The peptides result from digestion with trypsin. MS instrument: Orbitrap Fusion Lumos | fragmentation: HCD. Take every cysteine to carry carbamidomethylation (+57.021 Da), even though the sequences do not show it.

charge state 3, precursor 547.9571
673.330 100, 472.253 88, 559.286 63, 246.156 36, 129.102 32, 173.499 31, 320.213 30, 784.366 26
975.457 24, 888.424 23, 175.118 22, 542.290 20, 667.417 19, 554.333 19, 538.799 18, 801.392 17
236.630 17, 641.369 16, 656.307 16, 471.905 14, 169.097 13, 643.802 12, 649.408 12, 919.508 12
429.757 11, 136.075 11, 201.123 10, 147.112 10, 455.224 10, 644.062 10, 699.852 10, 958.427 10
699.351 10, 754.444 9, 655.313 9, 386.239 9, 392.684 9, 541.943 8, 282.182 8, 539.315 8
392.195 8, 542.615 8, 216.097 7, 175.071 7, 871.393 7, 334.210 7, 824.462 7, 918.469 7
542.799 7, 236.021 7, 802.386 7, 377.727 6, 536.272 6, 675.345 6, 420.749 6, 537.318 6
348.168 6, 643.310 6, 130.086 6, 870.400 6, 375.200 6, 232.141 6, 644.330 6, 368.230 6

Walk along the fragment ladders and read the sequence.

A neutral mass of 1640.849 Da follows from the precursor at m/z 547.9571 with charge 3+.

Series: y; read from: C-terminus; start: water plus a proton (19.018):
y1 175.118: +156.100 = R
y2 246.156: +71.038 = A
y3 375.200: +129.044 = E
y4 472.253: +97.053 = P
y5 559.286: +87.033 = S
y6 673.330: +114.044 = N
y7 801.392: +128.062 = Q
y8 888.424: +87.032 = S
y9 975.457: +87.033 = S
Delta mass, final y ion to intact peptide (MH+): 666.40 = a gap, not read here

Start at 1.007 (a proton) and follow the b series from the N-terminus:
b ion 386.239: +385.232 = a gap, not read here
b ion 554.333: +168.094 = possibly A + P (order not shown)
b ion 667.417: +113.084 = L/I
b ion 754.444: +87.027 = S

These steps get as far as [385.232][168.094]LSSQNSPEAR, leaving the gaps open. I and L are not distinguished.

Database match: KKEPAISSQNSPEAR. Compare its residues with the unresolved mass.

KKE weighs 385.233, for the gap of 385.232.
PA weighs 168.090, for the gap of 168.094.
Whole peptide: calculated 1640.848 Da, measured 1640.849.

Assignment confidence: confident
What each peak is:
m/z 175.118: y1
m/z 246.156: y2
m/z 375.200: y3
m/z 472.253: y4
m/z 236.630: y4++
m/z 559.286: y5
m/z 673.330: y6
m/z 801.392: y7
m/z 888.424: y8
m/z 975.457: y9
m/z 129.102: b2++
m/z 386.239: b3
m/z 554.333: b5
m/z 667.417: b6
m/z 334.210: b6++
m/z 754.444: b7
m/z 377.727: b7++
m/z 542.290: b10++
m/z 455.224: y4-NH3
m/z 655.313: y6-H2O
m/z 656.307: y6-NH3
m/z 784.366: y7-NH3
m/z 392.195: y7-H2O++
m/z 392.684: y7-NH3++
m/z 870.400: y8-H2O
m/z 871.393: y8-NH3
m/z 958.427: y9-NH3
m/z 368.230: b3-H2O
m/z 649.408: b6-H2O
m/z 824.462: b8-NH3
m/z 541.943: parent-H2O+++
m/z 169.097: int(PA)
m/z 175.071: int(SS)
m/z 201.123: int(IS)
m/z 216.097: int(SQ)
m/z 282.182: int(PAI)